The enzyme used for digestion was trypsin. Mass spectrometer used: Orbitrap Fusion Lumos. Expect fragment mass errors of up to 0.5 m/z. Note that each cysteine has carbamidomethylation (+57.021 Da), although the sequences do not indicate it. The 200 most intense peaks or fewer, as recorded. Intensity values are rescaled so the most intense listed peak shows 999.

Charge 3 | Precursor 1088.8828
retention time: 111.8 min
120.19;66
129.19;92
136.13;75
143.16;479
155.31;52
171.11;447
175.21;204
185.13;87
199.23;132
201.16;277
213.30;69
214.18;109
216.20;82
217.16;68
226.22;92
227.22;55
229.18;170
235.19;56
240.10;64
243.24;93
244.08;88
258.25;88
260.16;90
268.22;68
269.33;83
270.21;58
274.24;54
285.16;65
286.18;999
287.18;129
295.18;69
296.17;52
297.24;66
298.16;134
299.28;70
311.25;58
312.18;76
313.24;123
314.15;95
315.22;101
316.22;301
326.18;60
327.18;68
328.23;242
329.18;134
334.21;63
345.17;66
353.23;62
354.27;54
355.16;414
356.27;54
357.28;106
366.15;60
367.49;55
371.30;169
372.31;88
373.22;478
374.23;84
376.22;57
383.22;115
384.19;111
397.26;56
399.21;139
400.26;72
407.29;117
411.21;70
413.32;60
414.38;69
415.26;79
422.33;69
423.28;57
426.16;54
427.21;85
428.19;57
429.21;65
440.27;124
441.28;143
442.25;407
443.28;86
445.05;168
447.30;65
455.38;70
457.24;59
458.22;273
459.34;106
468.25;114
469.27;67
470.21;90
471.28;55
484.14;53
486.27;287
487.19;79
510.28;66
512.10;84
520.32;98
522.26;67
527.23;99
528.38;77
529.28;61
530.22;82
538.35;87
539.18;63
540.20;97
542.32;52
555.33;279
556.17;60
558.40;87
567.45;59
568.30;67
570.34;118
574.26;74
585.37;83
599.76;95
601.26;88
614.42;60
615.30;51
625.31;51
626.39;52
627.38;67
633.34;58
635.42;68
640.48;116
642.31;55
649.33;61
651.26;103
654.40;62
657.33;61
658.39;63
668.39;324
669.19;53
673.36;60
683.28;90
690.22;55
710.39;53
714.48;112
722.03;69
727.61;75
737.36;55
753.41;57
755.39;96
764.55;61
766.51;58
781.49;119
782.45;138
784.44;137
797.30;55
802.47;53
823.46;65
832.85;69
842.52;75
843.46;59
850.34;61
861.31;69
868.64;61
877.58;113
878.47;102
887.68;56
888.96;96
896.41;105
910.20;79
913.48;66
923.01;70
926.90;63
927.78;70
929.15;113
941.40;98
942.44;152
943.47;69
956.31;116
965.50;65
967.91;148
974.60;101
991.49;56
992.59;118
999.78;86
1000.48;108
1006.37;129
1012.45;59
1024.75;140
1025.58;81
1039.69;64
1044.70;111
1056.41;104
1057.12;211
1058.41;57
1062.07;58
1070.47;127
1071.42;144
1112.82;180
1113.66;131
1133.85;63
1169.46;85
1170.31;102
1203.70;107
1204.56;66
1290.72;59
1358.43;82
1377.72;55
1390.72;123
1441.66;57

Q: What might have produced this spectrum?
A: GLDLSPTNELLIDESLIGWKEYEM(ox)EVVR
Assignment confidence: high
Competing matches: nothing close

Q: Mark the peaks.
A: 136.13 Imm-Y, 143.16 a2, 171.11 b2, 175.21 y1, 258.25 a3, 274.24 y2, 286.18 b3, 355.16 y3-H2O, 373.22 y3, 374.23 y3 isotope, 399.21 b4, 458.22 a5, 468.25 b5-H2O, 486.27 b5, 487.19 b5 isotope, 555.33 a6, 599.76 y9 2+, 649.33 y5, 941.40 y7, 942.44 y15 2+, 1070.47 y8, 1441.66 y11

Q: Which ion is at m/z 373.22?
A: m/z 373.22 is y3: the last 3 residues (VVR), charge 1+.

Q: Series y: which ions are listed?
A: y1, y2, y3, y5, y7, y8, y9, y11 and y15.